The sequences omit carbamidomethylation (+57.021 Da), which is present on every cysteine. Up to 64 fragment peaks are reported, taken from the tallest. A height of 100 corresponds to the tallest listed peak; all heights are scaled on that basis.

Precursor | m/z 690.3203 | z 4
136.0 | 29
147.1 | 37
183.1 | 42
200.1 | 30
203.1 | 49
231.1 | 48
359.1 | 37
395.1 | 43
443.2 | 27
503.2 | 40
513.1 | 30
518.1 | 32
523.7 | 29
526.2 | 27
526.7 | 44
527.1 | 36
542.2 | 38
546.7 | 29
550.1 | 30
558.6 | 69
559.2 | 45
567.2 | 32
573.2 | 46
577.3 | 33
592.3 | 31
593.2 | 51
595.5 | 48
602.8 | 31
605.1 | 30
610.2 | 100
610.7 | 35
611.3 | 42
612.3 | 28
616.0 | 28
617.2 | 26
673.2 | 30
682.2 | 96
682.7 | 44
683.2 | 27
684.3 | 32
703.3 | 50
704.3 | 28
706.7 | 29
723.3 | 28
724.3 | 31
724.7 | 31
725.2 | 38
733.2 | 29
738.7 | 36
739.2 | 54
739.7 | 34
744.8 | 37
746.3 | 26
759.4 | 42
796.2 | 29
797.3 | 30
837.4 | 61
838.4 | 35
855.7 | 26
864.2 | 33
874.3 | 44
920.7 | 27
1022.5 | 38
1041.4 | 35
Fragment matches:
| m/z | ion |
|---|---|
| 147.1 | y1 +K |
| 395.1 | y3 +TF |
| 610.2 | y5 +NT |
| 723.3 | y6 +I |
| 837.4 | y7 +N |
| 1041.4 | y9 +GM[+15.9949] |
| 550.1 | y14^3 |
| 746.3 | y19^3 |
| 231.1 | b2 +TE |
| 359.1 | b3 +Q |
| 593.2 | b5 +YA |
| 682.2 | b11^2 |
| 739.2 | b12^2 +L |
| 203.1 | a2 |
| 136.0 | imm(Y) |
| 838.4 | y7 isotope |
Peptide: TEQYAAHM[+15.9949]YHDLLQGM[+15.9949]NINTTFK, 99%
PTMs: oxidation on M8 and oxidation on M16 | Mass error: -0.2 ppm | Share of listed intensity explained: 31% | Cleavages seen: 13 of 22 | Protein match: Glycosyl transferase, family 9 (Tery_0610, Q118M0) | Residues: 123-145 | Observed mass: 2757.252 Da

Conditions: Material from Trichodesmium erythraeum IMS101 was analysed. Experimental condition: strain: IMS101. Digested with trypsin. The data come from Orbitrap Fusion. Low-resolution MS/MS; allow 0.5 m/z on fragment masses.